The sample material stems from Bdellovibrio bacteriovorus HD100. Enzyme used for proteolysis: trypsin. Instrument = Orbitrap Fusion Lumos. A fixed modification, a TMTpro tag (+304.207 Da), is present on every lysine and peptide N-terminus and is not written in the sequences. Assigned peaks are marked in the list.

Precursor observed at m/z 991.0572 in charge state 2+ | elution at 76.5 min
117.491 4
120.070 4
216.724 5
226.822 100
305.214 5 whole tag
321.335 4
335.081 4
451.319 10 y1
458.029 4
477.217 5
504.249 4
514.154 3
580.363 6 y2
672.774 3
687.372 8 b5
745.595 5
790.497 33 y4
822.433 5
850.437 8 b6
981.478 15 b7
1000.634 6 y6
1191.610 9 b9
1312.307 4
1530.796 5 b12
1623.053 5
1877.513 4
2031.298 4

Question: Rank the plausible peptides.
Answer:
* GGGPNYMPIPLEK (0.99)

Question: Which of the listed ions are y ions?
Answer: y1, y2, y4 and y6.

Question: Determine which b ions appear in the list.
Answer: b5, b6, b7, b9 and b12.

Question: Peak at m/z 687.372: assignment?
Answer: That peak, m/z 687.372, is b5: the first 5 residues (GGGPN), charge 1+.

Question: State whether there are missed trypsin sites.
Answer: No, none.